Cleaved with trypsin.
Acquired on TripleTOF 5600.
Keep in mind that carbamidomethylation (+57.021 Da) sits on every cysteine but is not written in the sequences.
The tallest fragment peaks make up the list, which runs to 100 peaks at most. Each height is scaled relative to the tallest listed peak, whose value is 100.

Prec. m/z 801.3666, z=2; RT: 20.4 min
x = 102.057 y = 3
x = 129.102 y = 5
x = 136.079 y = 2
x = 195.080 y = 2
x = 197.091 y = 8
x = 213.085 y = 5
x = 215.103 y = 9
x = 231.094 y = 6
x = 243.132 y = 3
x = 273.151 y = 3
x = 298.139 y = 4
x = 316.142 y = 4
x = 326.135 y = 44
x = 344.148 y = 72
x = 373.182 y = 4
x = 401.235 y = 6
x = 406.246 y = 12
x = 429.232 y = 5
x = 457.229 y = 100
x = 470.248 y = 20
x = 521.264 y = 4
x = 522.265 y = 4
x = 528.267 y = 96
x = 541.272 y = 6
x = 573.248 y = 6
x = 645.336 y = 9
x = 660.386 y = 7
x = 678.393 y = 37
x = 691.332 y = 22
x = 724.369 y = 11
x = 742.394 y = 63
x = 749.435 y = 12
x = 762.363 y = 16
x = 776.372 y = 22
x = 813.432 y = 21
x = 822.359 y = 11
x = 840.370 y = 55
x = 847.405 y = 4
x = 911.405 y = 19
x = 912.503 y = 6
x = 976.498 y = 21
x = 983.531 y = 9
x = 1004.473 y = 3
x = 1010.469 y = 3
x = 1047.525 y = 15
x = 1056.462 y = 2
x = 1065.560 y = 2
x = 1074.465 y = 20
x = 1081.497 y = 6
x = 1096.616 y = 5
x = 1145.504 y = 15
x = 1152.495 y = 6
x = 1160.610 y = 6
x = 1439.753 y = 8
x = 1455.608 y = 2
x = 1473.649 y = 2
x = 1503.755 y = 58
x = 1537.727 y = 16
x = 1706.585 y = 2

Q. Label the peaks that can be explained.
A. 840.370 is y7, 911.405 is y8 +A, 1074.465 is y9 +Y, 1145.504 is y10 +A, 573.248 is y10^2, 215.103 is b2 +(+42.01)-AT, 344.148 is b3 +E, 457.229 is b4 +L, 528.267 is b5 +A, 691.332 is b6 +Y, 762.363 is b7 +A, 1455.608 is b13, 129.102 is y1-H2O, 273.151 is y3-H3PO4, 645.336 is y6-H3PO4, 742.394 is y7-H3PO4, 776.372 is y7-CH4SO, 822.359 is y7-H2O, 813.432 is y8-H3PO4, 847.405 is y8-CH4SO, 976.498 is y9-H3PO4, 1010.469 is y9-CH4SO, 1056.462 is y9-H2O, 1047.525 is y10-H3PO4, 1160.610 is y11-H3PO4, 197.091 is b2-H2O, 326.135 is b3-H2O, 429.232 is a4, 243.132 is int EL

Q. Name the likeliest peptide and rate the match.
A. (+42.01)-ATELAYAPPM(+15.99)KS(+79.97)GK (99%)